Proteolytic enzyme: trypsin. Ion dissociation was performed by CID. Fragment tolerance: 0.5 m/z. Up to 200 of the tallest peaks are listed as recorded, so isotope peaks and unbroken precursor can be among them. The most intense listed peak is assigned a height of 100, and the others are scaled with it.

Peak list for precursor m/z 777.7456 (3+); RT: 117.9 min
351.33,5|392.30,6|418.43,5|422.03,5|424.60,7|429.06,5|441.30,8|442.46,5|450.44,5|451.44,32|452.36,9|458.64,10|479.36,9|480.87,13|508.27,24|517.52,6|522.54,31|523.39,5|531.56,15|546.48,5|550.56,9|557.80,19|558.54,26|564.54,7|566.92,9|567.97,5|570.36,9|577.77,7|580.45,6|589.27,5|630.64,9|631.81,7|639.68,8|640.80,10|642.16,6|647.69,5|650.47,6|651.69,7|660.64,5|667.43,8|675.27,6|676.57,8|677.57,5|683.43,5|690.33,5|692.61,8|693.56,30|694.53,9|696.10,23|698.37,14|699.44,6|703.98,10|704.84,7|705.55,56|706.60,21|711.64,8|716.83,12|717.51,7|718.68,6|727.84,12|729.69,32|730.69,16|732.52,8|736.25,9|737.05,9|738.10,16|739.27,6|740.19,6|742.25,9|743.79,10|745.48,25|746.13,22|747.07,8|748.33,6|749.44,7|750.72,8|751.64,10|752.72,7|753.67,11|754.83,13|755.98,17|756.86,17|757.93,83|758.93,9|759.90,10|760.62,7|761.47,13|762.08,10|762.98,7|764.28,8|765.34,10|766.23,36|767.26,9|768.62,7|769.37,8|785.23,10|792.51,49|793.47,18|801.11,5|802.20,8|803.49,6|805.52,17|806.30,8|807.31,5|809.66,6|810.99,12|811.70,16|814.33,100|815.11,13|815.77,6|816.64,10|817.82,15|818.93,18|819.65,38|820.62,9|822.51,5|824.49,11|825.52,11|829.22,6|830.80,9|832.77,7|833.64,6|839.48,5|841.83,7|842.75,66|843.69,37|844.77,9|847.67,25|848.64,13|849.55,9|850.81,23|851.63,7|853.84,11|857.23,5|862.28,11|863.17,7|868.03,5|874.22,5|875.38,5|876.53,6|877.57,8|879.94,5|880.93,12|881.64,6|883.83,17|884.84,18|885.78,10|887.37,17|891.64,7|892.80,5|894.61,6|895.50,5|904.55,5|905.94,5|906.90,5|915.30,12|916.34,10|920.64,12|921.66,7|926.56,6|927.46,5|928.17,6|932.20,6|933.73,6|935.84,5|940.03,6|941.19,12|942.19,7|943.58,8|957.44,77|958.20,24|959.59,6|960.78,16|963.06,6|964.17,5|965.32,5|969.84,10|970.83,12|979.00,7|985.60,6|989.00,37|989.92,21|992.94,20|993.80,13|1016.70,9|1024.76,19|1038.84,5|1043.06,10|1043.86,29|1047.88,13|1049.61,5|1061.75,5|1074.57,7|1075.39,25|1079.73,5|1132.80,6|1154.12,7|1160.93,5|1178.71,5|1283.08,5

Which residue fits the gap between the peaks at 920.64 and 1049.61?
Difference 128.97, in line with glutamate (E) (residue mass 129.04).

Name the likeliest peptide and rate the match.
1) (+304.21)-LVLVLPDVEEQSPESC(+57.02)GR (98%)

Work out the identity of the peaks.
y(3)+ 392.30
b(1)+ 418.43
y(4)+ 479.36
b(2)+ 517.52
b(3)+ 630.64
y(11)++ 639.68
y(6)+ 705.55
b(4)+ 729.69
b(4)+ isotope 730.69
y(13)++ 745.48
y(7)+ 792.51
y(7)+ isotope 793.47
y(14)++ 802.20
b(12)++ 814.33
b(5)+ 842.75
b(5)+ isotope 843.69
y(8)+ 920.64
y(8)+ isotope 921.66
y(17)++ 957.44
b(15)++ 970.83
y(9)+ 1049.61
y(10)+ 1178.71
b(9)+ 1283.08